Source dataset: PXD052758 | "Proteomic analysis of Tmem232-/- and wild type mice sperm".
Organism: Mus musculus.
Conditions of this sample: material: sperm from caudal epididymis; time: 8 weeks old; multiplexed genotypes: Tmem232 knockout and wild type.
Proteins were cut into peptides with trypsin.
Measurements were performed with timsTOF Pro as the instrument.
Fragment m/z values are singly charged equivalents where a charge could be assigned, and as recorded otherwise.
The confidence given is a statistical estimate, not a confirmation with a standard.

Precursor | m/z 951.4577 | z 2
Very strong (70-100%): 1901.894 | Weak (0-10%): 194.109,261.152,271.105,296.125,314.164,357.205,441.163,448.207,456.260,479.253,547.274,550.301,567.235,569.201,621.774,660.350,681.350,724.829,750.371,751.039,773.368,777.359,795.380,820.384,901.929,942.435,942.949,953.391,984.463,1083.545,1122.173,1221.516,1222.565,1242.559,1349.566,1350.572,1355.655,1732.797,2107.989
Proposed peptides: {"VAWVSHDSTVC[+57.0215]LVDADK": "99%"}
PTMs: carbamidomethylation on C11
Elemental formula: C82H128N22O28S
Monoisotopic mass: 1900.8989 Da
Precursor mass error: +1.0 ppm
Share of listed intensity explained: 18%
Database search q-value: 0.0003
Neutral mass: 1900.901 Da
Ion assignments: 942.435 (precursor-H2O++), 820.384 (y7+), 795.380 (b7+), 1222.565 (y11+), 547.274 (y5+), 773.368 (y14++), 448.207 (y4+), 660.350 (y6+), 942.949 (precursor-NH3++), 901.929 (y16++), 1355.655 (b12+), 1242.559 (b11+), 456.260 (b4+), 621.774 (b11++), 777.359 (b7-H2O+)